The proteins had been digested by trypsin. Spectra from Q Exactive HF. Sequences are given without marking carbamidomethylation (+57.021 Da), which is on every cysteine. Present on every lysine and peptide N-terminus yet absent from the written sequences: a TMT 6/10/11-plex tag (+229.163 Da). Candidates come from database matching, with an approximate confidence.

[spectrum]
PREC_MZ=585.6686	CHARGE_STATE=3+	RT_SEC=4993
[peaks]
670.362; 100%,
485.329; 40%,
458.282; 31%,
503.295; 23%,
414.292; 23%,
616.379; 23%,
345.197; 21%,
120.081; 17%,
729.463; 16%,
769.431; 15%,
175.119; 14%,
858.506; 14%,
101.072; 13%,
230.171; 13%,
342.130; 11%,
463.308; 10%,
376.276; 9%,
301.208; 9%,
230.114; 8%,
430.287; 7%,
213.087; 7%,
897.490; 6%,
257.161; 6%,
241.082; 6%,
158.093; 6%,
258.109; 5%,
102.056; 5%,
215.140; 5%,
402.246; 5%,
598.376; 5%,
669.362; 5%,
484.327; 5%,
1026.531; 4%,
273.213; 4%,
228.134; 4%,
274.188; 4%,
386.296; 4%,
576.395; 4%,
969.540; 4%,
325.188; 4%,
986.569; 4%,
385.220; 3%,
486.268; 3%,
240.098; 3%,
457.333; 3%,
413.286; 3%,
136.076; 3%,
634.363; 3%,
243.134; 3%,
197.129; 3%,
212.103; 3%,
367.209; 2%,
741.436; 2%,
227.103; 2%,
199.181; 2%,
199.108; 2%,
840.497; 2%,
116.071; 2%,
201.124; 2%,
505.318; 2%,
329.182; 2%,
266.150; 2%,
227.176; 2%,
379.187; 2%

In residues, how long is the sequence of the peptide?
13 residues long.

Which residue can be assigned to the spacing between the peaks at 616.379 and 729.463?
The residue matching the gap of 113.084 is leucine or isoleucine (L/I), residue mass 113.084.

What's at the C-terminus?
R (arginine).

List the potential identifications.
1. DLPDVQELITQVR (99%)

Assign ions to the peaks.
{"101.072": "immonium Q", "102.056": "immonium E", "158.093": "y1-NH3", "175.119": "y1", "197.129": "internal-IT-H2O", "199.181": "internal-LI-CO", "212.103": "internal-TQ-H2O", "213.087": "internal-PD", "215.140": "internal-IT", "227.176": "internal-LI", "228.134": "internal-VQ", "230.114": "internal-TQ", "230.171": "cleaved tag", "240.098": "internal-QE-H2O", "243.134": "internal-EL", "257.161": "y2-NH3", "258.109": "internal-QE", "274.188": "y2", "329.182": "internal-TQV", "345.197": "b1", "385.220": "y3-NH3", "402.246": "y3", "430.287": "a2", "458.282": "b2", "486.268": "y4-NH3", "503.295": "y4", "616.379": "y5", "670.362": "b4", "729.463": "y6", "741.436": "a5", "769.431": "b5", "840.497": "y7-H2O", "858.506": "y7", "897.490": "b6", "969.540": "y8-NH3", "986.569": "y8", "1026.531": "b7"}